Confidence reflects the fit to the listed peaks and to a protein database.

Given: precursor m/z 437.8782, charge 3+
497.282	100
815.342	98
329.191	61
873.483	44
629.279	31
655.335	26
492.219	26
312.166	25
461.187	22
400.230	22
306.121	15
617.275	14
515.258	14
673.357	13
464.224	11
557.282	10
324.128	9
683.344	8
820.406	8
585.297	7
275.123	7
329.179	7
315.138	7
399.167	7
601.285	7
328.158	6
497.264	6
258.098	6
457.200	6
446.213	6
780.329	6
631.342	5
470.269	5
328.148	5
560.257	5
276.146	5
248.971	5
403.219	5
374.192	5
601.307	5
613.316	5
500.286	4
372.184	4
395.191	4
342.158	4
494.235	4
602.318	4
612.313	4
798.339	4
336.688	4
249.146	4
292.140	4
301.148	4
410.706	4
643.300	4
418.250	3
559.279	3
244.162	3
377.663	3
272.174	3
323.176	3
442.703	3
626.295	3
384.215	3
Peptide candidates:
- TN[Ammonia-loss]GVHHADPAPGR [leaning]
Measured neutral mass: 1310.613 Da
Peak annotations:
  329.191 y_3
  400.230 y_4
  497.282 y_5
  249.146 y_5++
  612.313 y_6
  683.344 y_7
  820.406 y_8
  410.706 y_8++
  557.282 y_11++
  492.219 b_5
  629.279 b_6
  815.342 b_8
  312.166 y_3-NH3
  399.167 b_8-H2O++
  560.257 b_12-H2O++
  464.224 a_5
  601.285 a_6
  275.123 int. HH
  324.128 int. HAD
  374.192 int. VHH
  461.187 int. HHAD

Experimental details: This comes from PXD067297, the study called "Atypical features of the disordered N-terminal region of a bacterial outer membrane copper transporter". The biological material was derived from Caulobacter vibrioides NA1000. Sample conditions: strain: NA1000; medium: PYE. The protein sample was treated with trypsin for digestion. Instrument = timsTOF Pro.